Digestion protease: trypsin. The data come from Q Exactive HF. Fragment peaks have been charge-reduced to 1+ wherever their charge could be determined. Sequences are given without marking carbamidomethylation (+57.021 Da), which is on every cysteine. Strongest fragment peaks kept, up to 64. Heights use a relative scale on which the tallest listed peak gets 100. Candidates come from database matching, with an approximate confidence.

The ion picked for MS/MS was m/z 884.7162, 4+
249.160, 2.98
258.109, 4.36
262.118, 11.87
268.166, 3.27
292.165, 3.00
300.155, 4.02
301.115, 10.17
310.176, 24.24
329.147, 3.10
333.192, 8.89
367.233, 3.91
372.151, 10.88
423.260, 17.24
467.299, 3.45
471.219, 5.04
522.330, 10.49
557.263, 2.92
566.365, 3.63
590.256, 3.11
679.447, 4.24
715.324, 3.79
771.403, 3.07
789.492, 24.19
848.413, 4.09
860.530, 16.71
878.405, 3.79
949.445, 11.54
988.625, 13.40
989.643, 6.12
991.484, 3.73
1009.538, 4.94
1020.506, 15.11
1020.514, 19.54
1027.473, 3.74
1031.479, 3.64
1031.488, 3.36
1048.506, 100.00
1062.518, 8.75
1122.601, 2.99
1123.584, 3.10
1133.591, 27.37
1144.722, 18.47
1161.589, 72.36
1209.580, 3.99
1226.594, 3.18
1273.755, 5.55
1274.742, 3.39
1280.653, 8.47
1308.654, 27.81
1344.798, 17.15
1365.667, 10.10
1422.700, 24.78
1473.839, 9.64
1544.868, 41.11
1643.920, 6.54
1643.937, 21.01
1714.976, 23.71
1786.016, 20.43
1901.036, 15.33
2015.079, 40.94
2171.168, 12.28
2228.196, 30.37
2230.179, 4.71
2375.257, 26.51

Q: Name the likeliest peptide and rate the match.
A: VAESLRDNYLFGGVNDAAVAEAEGVKAPAVVLYK (confident, 99%)

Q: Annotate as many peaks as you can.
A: 258.11 = int(DAA); 262.12 = int(FGG); 268.17 = int(PAV); 292.17 = y2-H2O; 300.16 = b3; 301.12 = int(NDA); 310.18 = y2; 329.15 = int(VND); 367.23 = int(PAVV); 372.15 = int(NDAA); 423.26 = y3; 522.33 = y4; 771.40 = b7; 789.49 = y7; 860.53 = y8; 988.63 = y9; 1020.51 = a9; 1031.48 = b9-NH3; 1048.51 = b9; 1133.59 = a10; 1144.72 = y11; 1161.59 = b10; 1273.76 = y12; 1308.65 = b11; 1344.80 = y13; 1365.67 = b12; 1422.70 = b13; 1473.84 = y14; 1544.87 = y15; 1643.94 = y16; 1714.98 = y17; 1786.02 = y18; 1901.04 = y19; 2015.08 = y20; 2171.17 = y22; 2228.20 = y23; 2375.26 = y24

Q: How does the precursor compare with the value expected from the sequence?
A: The mass error is 0.0 ppm, as the calculated m/z is 884.7162.

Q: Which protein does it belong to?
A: Protein disulfide-isomerase (BJF96_g7516, A0AA45AJ22), residues 169 to 202.

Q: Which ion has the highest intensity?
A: The signal at m/z 1048.506 is annotated b9: the first 9 residues (VAESLRDNY), charge 1+.